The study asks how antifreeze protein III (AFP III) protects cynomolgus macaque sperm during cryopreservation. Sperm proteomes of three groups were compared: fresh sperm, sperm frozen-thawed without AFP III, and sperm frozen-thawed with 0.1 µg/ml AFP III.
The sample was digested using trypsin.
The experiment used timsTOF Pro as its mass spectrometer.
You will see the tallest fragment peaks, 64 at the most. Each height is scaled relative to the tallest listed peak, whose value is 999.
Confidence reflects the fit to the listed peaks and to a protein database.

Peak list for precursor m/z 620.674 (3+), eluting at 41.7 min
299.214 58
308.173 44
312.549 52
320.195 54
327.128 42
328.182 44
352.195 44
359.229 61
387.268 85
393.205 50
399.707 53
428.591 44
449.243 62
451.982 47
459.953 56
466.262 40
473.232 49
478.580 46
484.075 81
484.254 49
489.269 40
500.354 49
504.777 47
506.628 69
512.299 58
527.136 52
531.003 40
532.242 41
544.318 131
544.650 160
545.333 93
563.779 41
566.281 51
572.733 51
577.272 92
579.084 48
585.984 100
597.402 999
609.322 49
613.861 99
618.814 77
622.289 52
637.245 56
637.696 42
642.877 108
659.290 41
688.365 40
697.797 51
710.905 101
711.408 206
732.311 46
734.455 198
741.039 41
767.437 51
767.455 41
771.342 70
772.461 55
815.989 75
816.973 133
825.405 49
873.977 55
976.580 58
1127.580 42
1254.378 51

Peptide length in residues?
It contains 16 residues.

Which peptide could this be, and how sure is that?
NDPIHGHIELHPLLVR (firm, 99%)

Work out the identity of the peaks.
387.27: y3; 500.35: y4; 597.40: y5; 734.46: y6; 976.58: y8; 545.33: y9^2+; 613.86: y10^2+; 710.91: y12^2+; 767.46: y13^2+; 815.99: y14^2+; 544.32: y14^3+; 327.13: b3; 577.27: b5; 771.34: b7; 563.78: b10^2+; 359.23: y6-NH3^2+; 544.65: y14^3+ isotope